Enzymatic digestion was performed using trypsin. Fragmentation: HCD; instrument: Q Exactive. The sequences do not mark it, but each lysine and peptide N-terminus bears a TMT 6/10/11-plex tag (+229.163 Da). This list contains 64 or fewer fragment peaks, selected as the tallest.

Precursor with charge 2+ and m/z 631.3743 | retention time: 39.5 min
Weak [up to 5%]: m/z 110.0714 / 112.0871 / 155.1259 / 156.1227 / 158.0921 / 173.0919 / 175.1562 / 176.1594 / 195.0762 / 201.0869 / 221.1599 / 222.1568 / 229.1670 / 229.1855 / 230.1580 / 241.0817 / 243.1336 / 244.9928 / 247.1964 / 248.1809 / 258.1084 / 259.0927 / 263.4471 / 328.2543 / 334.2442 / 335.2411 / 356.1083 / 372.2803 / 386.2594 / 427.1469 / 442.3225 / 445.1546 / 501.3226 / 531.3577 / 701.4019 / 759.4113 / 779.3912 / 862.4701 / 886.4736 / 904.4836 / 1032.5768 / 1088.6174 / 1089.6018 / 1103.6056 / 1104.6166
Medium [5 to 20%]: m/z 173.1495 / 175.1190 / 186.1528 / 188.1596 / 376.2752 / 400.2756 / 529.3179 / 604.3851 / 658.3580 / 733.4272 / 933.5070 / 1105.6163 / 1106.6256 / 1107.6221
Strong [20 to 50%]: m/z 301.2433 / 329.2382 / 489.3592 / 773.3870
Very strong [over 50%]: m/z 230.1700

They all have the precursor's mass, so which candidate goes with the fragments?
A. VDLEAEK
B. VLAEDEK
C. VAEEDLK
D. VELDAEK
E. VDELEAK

C
Matched b and y ions stand at 4 for A, 5 for B, 12 for C, 4 for D and 4 for E.

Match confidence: 99%
Peak identities: {"int(AE-CO)": 173.0919, "int(AE)": 201.0869, "cleaved tag": 230.1700, "int(EE-H2O)": 241.0817, "int(EE)": 259.0927, "a1": 301.2433, "b1": 329.2382, "a2": 372.2803, "y1": 376.2752, "b2": 400.2756, "int(AEED)": 445.1546, "y2": 489.3592, "a3": 501.3226, "b3": 529.3179, "y3": 604.3851, "b4": 658.3580, "y4": 733.4272, "b5": 773.3870, "y5": 862.4701, "b6": 886.4736, "y6": 933.5070}